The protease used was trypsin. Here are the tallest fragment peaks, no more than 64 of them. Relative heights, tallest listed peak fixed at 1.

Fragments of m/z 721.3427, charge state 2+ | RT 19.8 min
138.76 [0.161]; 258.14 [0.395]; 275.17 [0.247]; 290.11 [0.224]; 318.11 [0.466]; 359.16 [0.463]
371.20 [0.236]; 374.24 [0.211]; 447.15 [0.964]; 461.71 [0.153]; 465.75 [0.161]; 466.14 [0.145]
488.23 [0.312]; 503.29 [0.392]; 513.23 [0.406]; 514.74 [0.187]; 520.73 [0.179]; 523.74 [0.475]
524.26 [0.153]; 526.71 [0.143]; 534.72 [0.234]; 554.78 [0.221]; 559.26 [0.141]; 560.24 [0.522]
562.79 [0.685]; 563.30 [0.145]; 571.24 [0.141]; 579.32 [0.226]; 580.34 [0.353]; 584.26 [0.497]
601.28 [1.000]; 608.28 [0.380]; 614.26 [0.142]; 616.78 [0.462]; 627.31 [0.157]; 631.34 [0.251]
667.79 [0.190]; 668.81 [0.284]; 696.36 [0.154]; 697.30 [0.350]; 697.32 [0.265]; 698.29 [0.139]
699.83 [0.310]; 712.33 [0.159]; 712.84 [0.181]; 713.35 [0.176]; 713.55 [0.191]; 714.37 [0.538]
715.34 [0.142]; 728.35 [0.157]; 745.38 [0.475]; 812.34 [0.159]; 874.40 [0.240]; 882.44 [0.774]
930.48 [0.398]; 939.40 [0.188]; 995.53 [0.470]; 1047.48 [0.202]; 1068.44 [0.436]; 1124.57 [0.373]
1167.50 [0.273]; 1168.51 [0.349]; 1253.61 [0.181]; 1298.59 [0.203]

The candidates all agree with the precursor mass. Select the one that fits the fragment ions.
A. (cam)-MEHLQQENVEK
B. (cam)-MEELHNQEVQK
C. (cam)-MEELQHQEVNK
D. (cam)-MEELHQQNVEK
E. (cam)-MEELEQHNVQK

Answer: B ((cam)-MEELHNQEVQK). Tally of matched b and y ions: 5 for A, 20 for B, 9 for C, 11 for D and 15 for E.

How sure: high
Labelled peaks: {"y2-NH3": 258.14, "y2": 275.17, "a2": 290.11, "b2": 318.11, "y3": 374.24, "b3": 447.15, "y4": 503.29, "b8²⁺": 534.72, "b4": 560.24, "y9²⁺": 562.79, "b9²⁺": 584.26, "y10²⁺": 627.31, "y5": 631.34, "b5": 697.30, "p-H2O²⁺": 712.33, "p-NH3²⁺": 712.84, "y6-NH3": 728.35, "y6": 745.38, "y7": 882.44, "b7": 939.40, "y8": 995.53, "b8": 1068.44, "y9": 1124.57, "b9": 1167.50, "y10": 1253.61}